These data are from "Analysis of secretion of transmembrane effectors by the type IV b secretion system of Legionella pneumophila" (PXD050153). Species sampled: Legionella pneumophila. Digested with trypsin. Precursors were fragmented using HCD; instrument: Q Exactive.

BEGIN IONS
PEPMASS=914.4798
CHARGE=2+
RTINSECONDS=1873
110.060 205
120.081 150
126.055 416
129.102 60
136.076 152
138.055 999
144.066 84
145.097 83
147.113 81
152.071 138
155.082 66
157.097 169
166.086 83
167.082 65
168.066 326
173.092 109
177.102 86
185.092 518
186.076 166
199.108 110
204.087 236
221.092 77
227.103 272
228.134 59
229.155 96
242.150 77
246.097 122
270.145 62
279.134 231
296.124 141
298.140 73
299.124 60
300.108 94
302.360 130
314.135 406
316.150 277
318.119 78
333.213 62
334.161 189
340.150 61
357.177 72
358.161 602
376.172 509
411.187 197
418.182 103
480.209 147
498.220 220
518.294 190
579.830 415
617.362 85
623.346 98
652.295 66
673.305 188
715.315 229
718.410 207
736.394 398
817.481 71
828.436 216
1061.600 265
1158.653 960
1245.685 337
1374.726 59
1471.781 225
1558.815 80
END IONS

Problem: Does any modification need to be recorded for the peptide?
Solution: No reportable modification.

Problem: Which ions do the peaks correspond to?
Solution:
y1 147.11
y3 333.21
y5 518.29
y6 617.36
y7 718.41
y8 817.48
y10 1061.60
y11 1158.65
y11++ 579.83
y12 1245.69
y12++ 623.35
y13 1374.73
y14 1471.78
y14++ 736.39
y15 1558.82
y16++ 828.44
b2 173.09
b3 270.15
b4 357.18
y1-H2O 129.10
y2-NH3 229.16
b2-H2O 155.08
b7-H2O 652.30
a2 145.10
a3 242.15
internal SPE-H2O 296.12
internal SPE 314.14
internal PSPE 411.19
internal PSPES 498.22
F immonium 120.08

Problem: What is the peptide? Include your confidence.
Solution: TAPSPESPPFVTVGQSVK, probability 0.99

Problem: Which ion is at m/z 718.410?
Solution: The ion y7 gives the peak at m/z 718.410; it corresponds to the last 7 residues (TVGQSVK), charge 1+.

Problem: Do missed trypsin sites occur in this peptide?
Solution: No site was missed.

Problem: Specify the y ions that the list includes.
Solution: y1, y3, y5, y6, y7, y8, y10, y11, y12, y13, y14, y15 and y16.